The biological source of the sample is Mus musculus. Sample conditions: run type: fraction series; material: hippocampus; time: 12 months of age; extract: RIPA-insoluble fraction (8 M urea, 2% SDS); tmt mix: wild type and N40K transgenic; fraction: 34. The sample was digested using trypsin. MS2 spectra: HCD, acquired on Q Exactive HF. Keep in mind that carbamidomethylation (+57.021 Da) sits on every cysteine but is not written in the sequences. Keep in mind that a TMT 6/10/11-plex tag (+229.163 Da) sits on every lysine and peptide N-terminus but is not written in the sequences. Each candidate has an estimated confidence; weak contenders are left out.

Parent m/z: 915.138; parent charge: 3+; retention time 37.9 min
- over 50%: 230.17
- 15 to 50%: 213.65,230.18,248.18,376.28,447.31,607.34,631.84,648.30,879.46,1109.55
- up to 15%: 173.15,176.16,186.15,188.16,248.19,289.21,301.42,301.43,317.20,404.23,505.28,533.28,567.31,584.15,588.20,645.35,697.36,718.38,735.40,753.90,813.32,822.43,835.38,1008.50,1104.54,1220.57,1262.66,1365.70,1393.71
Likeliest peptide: SSEDKQEMLQTEGSQCAK
Posterior probability: 0.99
Elemental formula: C104[13C]12H194N27[15N]3O41S2 | Monoisotopic mass: 2742.3773 Da | Matched intensity: 71% | Protein: V-type proton ATPase subunit H (Atp6v1h, Q8BVE3) | Location: 58-75 | Order not fixed by the main ion series: K5-Q6
Labelled peaks:
376.28,y1
447.31,y2
607.34,y3
735.40,y4
822.43,y5
879.46,y6
1008.50,y7
1109.55,y8
317.20,b1
404.23,b2
533.28,b3
648.30,b4
567.31,b6++
1262.66,b7
631.84,b7++
1393.71,b8
697.36,b8++
753.90,b9++
718.38,y4-NH3
1220.57,y9-NH3
289.21,a1
505.28,a3
1365.70,a8
230.17,whole tag